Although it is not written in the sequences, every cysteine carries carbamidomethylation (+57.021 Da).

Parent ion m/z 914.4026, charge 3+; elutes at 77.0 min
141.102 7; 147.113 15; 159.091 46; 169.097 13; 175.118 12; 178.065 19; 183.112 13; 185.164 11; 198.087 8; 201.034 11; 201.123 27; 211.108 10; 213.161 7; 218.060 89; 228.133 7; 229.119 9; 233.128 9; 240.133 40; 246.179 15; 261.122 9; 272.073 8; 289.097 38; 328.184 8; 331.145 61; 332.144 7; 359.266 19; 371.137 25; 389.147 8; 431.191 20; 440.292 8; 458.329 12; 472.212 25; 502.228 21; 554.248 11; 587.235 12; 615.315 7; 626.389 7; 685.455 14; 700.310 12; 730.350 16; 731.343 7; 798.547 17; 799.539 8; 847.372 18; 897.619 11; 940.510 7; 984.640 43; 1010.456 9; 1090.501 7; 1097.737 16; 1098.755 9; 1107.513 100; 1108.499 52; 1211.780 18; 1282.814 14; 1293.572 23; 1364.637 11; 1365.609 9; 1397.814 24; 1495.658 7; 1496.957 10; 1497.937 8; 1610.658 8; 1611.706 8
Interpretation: EVCQPAFDAIDMAWPYFLDCHR - 0.99
Modified residues: only the fixed ones
Chemical formula: C123H173N31O35S3
Theoretical neutral mass: 2740.1872 Da
Error: -0.5 ppm
Matched intensity: 36%
Bond coverage: 13 of 21
Protein: Carboxypeptidase Z (CPZ, Q66K79)
Position in protein: 127-148
Measured neutral mass: 2740.186 Da
Assigned peaks: y1+ at 175.118; y3+ at 472.212; y4+ at 587.235; y5+ at 700.310; y6+ at 847.372; y7+ at 1010.456; y8+ at 1107.513; y8++ at 554.248; y9+ at 1293.572; y10+ at 1364.637; y11+ at 1495.658; y12+ at 1610.658; b2+ at 229.119; b3+ at 389.147; b2-H2O+ at 211.108; b3-H2O+ at 371.137; a2+ at 201.123; internal-PAFD at 431.191; internal-PAFDA at 502.228; internal-PAFDAI at 615.315; imm(W) at 159.091
Likely co-fragmented peptide: GCIVDANLSVLNLVIVK [z=2] - y1+ at 147.113; b2+ at 218.060; y2+ at 246.179; b3+ at 331.145; y3+ at 359.266; y6+ at 685.455; y7+ at 798.547; y9+ at 984.640; y12+ at 1282.814

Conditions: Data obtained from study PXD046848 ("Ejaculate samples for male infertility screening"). The sample derives from Homo sapiens. Sample details: material: whole ejaculate; clinical group: healthy normozoospermic fertile. Proteolysis was carried out with trypsin. The measurements were made on Q Exactive HF.